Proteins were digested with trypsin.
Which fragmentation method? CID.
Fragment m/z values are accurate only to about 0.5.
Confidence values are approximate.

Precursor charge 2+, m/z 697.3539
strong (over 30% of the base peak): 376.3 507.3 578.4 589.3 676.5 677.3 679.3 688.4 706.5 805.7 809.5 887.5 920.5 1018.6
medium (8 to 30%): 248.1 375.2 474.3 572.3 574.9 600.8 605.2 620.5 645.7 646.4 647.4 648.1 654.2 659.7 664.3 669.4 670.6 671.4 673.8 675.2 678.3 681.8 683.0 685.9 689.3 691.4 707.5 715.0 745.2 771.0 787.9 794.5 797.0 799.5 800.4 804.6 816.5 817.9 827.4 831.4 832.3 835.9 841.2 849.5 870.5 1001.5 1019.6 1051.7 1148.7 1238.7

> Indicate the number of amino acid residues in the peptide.
10 residues long.

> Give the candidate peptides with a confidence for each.
NMEVDVQAMK[TMT6plex]
Estimated confidence: 99%
Other contenders: -

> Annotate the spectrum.
375.2 → b3
376.3 → y1
474.3 → b4
507.3 → y2
572.3 → b5-NH3
574.9 → y8^2
578.4 → y3
589.3 → b5
706.5 → y4
707.5 → y4 isotope
805.7 → y5
816.5 → b7
870.5 → b8-NH3
887.5 → b8
920.5 → y6
1018.6 → b9
1019.6 → y7
1148.7 → y8

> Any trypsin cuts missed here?
No missed sites.

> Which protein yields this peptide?
Sphingosine-1-phosphate lyase 1 (Sgpl1, Q8R0X7), residues 264 to 273.